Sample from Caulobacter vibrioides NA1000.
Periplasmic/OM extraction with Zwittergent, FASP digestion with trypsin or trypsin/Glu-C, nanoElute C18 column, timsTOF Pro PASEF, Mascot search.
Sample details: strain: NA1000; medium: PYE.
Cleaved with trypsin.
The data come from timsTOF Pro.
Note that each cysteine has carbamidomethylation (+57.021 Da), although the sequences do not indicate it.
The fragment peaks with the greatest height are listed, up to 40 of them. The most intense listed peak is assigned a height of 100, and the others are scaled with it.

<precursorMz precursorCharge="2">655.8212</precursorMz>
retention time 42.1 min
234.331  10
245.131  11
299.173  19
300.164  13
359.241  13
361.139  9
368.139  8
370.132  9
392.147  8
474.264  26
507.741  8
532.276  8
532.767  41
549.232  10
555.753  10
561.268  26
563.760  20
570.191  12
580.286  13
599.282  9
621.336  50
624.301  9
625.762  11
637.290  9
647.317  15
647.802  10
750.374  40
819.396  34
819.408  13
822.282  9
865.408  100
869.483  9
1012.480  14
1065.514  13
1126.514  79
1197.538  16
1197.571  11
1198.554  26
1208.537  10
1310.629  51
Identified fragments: 865.408 y(7), 1126.514 y(9), 621.336 y(5), 750.374 y(6), 561.268 b(5), 474.264 y(4), 563.760 y(9)++, 299.173 b(3), 1197.538 y(10), 647.317 prec-NH3++, 1012.480 y(8), 359.241 y(3), 599.282 y(10)++, 392.147 internal-FDE
Putative peptide: IANFDEFDALR
Conf.: 99%
PTMs: none | Elemental formula: C59H87N15O19 | Calculated mass: 1309.6303 Da | Precursor mass error: -1.8 ppm | Bond coverage: 8 of 10 | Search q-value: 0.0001 | Taxon: Caulobacter vibrioides | Measured neutral mass: 1309.628 Da